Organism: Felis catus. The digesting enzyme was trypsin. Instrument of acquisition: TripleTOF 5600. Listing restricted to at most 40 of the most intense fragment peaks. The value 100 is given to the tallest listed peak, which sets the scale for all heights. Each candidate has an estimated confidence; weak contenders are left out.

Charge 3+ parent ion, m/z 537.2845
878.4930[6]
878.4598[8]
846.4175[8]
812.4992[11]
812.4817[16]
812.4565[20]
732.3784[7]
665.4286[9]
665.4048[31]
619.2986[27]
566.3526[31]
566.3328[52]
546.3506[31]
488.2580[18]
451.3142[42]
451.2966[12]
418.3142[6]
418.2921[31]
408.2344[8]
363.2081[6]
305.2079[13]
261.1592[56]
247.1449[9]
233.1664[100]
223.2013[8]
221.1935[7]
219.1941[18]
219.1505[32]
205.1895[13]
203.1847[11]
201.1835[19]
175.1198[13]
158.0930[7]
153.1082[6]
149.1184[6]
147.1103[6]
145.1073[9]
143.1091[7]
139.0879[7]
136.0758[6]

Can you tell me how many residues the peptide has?
Its length is 11 residues.

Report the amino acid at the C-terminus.
The residue is arginine (R).

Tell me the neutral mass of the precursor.
1608.832 Da, the result of (m/z minus 1.00728) times 3.

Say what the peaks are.
158.0930,y1-NH3
175.1198,y1
305.2079,intact tag
418.2921,b1
488.2580,y4
546.3506,b2
619.2986,y5
732.3784,y6
846.4175,y7
878.4598,b5

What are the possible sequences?
[+304.2054]-IQMSNLMNQAR 0.99

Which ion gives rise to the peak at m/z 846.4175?
At m/z 846.4175 the ion is y7, which denotes the last 7 residues (NLMNQAR), charge 1+.